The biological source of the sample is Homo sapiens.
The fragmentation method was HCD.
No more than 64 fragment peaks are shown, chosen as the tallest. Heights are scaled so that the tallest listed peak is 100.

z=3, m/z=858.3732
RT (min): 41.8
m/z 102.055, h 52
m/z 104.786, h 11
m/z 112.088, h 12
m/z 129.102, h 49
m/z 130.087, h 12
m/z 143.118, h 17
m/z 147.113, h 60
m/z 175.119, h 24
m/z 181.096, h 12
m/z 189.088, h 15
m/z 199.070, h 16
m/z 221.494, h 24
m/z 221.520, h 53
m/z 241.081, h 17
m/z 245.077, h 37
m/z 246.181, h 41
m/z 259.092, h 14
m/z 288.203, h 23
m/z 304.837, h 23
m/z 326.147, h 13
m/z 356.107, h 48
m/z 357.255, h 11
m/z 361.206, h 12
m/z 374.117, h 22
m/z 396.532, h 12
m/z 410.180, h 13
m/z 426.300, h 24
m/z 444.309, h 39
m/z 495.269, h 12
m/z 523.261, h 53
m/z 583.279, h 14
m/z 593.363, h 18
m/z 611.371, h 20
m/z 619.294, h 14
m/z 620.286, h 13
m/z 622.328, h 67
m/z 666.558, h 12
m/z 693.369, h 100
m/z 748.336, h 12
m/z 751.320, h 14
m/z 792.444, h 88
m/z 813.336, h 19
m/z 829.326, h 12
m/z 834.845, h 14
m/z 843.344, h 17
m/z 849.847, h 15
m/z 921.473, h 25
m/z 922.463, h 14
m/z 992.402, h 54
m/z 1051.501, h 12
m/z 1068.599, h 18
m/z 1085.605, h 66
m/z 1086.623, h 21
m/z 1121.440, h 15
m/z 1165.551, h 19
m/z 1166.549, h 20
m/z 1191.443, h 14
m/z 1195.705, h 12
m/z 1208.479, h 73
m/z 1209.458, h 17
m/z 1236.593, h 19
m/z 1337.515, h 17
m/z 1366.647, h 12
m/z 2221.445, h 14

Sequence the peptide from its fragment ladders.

Since the precursor at m/z 858.3732 has charge 3+, its neutral mass is 2572.098 Da.

From a start of water plus a proton (19.018), the y ions read from the C-terminal end:
y1 147.113: +128.095 = K
y2 246.181: +99.068 = V
y3 361.206: +115.025 = D
y5 619.294: +258.088 = a mass that would fit E + E
y6 748.336: +129.042 = E
y8 992.402: +244.066 = a mass that would fit D + E
y9 1121.440: +129.038 = E
y10 1208.479: +87.039 = S
y11 1337.515: +129.036 = E
From the last y ion to the whole peptide (MH+): 1235.59 = a stretch that the mass alone does not identify

b series, read from the N-terminus, beginning at a proton (1.007):
b? 410.180: +409.173 = a stretch that the mass alone does not identify
b? 523.261: +113.081 = L/I
b? 622.328: +99.067 = V
b? 693.369: +71.041 = A
b? 792.444: +99.075 = V
b? 921.473: +129.029 = E
b? 1165.551: +244.078 = a mass that would fit D + E, or M(+15.99) + P
b? 1236.593: +71.042 = A

These singly charged ions give only part of the sequence: {409.173}LVAVE{244.078}AESE{244.066}E{258.088}DVK. L = Leu or Ile.

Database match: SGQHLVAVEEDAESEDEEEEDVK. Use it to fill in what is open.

The gap of 409.173 is SGQH, calculated 409.171.
The gap of 244.078 is ED, calculated 244.070.
The gap of 244.066 is DE, calculated 244.070.
The gap of 258.088 is EE, calculated 258.085.
The peptide's calculated mass is 2572.094 Da.

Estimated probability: 99%
Matched peaks:
| m/z | ion |
|---|---|
| 102.055 | immonium E |
| 129.102 | y1-H2O |
| 130.087 | y1-NH3 |
| 147.113 | y1 |
| 241.081 | EE-H2O internal |
| 245.077 | ED internal |
| 246.181 | y2 |
| 259.092 | EE internal |
| 356.107 | EED-H2O internal |
| 361.206 | y3 |
| 374.117 | EED internal |
| 410.180 | b4 |
| 495.269 | a5 |
| 523.261 | b5 |
| 583.279 | b11 2+ |
| 619.294 | y5 |
| 622.328 | b6 |
| 693.369 | b7 |
| 748.336 | y6 |
| 792.444 | b8 |
| 921.473 | b9 |
| 992.402 | y8 |
| 1121.440 | y9 |
| 1165.551 | b11 |
| 1166.549 | b11 isotope |
| 1191.443 | y10-NH3 |
| 1208.479 | y10 |
| 1236.593 | b12 |
| 1337.515 | y11 |